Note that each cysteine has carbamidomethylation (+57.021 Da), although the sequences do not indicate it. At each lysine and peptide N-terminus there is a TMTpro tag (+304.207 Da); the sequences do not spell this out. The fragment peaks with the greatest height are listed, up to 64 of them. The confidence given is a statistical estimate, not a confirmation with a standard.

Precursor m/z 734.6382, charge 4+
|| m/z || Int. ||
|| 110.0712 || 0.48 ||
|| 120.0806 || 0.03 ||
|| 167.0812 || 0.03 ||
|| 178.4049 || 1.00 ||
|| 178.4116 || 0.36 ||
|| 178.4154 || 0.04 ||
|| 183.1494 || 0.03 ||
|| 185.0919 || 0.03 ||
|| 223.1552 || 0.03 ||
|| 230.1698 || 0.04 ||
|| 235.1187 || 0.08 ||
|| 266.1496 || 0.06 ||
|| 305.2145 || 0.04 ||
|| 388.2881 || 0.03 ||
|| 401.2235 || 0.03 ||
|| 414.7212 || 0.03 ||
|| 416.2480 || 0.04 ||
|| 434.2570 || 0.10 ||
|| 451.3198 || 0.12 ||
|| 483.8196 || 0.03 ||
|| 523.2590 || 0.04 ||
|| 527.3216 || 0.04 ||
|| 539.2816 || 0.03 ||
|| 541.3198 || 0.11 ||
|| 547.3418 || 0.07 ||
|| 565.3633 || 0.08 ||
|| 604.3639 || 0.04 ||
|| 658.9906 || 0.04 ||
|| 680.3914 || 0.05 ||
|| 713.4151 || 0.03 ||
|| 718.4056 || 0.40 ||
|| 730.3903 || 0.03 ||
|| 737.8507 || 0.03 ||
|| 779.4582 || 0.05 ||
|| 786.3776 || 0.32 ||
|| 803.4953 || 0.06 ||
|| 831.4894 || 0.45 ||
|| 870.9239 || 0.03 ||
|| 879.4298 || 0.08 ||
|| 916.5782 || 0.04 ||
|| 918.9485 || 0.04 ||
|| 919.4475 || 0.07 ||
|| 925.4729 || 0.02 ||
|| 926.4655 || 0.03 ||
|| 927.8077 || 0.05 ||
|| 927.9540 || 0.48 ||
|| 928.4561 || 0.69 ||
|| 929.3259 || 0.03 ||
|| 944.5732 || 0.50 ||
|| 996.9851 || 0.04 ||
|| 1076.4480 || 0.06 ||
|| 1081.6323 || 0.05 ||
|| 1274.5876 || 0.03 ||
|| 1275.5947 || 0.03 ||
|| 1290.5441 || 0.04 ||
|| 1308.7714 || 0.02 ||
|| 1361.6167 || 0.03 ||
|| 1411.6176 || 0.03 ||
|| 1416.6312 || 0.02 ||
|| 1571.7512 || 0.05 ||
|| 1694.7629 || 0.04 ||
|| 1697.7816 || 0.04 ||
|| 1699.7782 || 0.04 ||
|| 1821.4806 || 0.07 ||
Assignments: {"Imm-H": 110.07, "int PS-H2O": 167.08, "int PS": 185.09, "int HP": 235.12, "whole tag": 305.21, "b1": 434.26, "y1": 451.32, "y6(2+)": 523.26, "b7(2+)": 541.32, "b2": 547.34, "y2": 565.36, "b3": 604.36, "y3": 680.39, "b4": 718.41, "y10(2+)": 737.85, "y4": 779.46, "y11(2+)": 786.38, "a5": 803.50, "b5": 831.49, "y13(2+)": 879.43, "a6": 916.58, "y14-H2O(2+)": 918.95, "y14-NH3(2+)": 919.45, "y14(2+)": 927.95, "y14(2+) iso1": 928.46, "b6": 944.57, "b7": 1081.63, "y8": 1274.59, "y8 iso1": 1275.59, "y9": 1361.62, "y11": 1571.75}
Best match: EIGNLLHPSVPISNDEDVDNK + a sodium ion in place of a proton (+21.982 Da) (site open) (90%)
Source protein: Serine--tRNA ligase, cytoplasmic (SARS1, P49591); Position in protein: 134-154; Protein's organism: Homo sapiens; Precursor neutral mass: 2934.524 Da

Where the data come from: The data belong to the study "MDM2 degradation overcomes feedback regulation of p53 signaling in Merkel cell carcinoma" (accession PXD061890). The material is from Homo sapiens. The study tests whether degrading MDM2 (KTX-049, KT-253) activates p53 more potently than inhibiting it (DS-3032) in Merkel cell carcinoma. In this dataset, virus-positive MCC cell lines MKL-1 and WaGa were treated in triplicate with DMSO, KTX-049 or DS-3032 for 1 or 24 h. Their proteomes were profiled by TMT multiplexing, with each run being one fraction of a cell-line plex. Digestion was done with trypsin. Mass spectrometer Orbitrap Fusion Lumos, fragmentation HCD.